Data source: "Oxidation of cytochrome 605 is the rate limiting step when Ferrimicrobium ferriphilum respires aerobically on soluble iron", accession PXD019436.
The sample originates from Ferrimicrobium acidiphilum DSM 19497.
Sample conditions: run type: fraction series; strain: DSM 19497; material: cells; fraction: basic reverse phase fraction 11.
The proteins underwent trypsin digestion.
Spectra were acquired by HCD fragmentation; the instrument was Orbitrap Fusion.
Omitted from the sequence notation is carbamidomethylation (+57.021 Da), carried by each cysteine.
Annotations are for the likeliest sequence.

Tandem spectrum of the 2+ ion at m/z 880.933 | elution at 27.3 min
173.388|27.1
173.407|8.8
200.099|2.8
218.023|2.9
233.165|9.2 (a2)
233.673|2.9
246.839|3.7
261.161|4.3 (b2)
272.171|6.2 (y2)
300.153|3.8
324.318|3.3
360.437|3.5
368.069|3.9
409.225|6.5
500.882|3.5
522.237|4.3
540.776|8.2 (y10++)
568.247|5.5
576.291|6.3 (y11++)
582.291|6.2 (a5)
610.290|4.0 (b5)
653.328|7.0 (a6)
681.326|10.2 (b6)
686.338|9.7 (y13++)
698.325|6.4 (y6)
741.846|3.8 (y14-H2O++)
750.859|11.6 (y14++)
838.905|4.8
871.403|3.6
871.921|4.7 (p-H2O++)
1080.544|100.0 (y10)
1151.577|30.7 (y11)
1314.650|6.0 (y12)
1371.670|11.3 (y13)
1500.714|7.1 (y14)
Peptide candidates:
  FIEGYAPATLSSDHPR (99%)
Intensity explained: 74%
Protein match: L-2,4-diaminobutyrate decarboxylase (ddc, A0A0D8FQK6)
Taxon: Ferrimicrobium acidiphilum
Neutral mass: 1759.851 Da